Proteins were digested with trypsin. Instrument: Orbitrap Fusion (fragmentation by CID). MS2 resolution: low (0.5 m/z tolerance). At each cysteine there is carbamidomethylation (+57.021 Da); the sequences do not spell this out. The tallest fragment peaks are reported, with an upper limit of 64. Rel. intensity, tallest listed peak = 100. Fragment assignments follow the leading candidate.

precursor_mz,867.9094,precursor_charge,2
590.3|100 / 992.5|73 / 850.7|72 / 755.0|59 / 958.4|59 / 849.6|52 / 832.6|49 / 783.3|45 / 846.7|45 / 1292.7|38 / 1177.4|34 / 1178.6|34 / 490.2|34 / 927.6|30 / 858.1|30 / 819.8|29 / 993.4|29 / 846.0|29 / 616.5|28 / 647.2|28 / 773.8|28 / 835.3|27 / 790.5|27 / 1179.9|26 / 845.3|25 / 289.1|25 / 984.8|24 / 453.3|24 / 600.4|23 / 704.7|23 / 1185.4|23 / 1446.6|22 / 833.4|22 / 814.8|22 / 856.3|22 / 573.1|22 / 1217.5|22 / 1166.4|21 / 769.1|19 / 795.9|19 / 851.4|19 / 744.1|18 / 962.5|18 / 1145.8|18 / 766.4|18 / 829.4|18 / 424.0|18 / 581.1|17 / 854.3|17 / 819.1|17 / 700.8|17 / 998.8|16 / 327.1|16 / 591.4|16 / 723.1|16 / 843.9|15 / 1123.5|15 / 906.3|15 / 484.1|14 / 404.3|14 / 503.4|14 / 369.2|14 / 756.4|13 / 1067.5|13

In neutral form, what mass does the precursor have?
Computed: 1733.804 Da. Method: (m/z − 1.00728) × 2.

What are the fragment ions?
289.1 -> y2 +NR, 404.3 -> y3 +D, 503.4 -> y4 +V, 590.3 -> y5 +S, 790.5 -> y7 +SI, 453.3 -> y8 2+ +D, 992.5 -> y9 +S, 1177.4 -> y11 +GQ, 1292.7 -> y12 +D, 783.3 -> y15 2+ +SNA, 1446.6 -> b15, 591.4 -> y5 M+1, 993.4 -> y9 M+1

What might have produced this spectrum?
{"GLSNADGQSDSISVDNR": 0.99}